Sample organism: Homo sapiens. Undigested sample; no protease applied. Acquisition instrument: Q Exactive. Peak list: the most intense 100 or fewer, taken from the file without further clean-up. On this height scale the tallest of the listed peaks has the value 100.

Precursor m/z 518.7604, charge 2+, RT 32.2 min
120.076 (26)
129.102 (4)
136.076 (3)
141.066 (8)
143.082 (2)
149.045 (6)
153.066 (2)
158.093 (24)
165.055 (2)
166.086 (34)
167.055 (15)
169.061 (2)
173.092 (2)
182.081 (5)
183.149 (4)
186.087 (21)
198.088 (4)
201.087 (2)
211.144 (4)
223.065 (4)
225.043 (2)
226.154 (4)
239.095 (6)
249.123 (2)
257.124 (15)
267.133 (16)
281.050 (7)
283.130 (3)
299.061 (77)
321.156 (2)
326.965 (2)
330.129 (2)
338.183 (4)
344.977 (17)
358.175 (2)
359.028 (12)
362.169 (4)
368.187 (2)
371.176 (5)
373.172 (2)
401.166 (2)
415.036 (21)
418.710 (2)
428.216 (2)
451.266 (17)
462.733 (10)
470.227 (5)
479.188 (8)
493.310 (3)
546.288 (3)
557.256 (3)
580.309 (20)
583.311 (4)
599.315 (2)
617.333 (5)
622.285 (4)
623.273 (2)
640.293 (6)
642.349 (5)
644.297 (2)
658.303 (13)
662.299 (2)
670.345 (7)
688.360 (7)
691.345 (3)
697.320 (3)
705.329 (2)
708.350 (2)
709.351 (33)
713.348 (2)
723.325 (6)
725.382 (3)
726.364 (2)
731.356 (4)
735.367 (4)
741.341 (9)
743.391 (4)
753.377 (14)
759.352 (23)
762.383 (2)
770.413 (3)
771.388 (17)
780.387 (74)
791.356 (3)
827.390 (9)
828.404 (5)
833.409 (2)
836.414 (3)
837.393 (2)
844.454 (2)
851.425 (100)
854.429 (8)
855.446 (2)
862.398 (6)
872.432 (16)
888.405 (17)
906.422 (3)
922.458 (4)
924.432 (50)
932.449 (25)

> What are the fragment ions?
182.081	y1
338.183	y2
451.266	y3
580.309	y4
709.351	y5
780.387	y6
851.425	y7
922.458	y8
186.087	b2
257.124	b3
428.216	b8^2
321.156	y2-17
691.345	y5-18
762.383	y6-18
833.409	y7-18
169.061	b2-17
158.093	a2
330.129	internal AEE
401.166	internal AAEE
136.076	Y immonium

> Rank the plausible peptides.
NAAAEEIRY, 99%
Apparently also in the isolation window: IPKEDSTTF, 2+, precursor 519.26. Ions: y1 166.086, b2 211.144, y2 267.133, b5 583.311, b7 771.388, b8 872.432, y8 924.432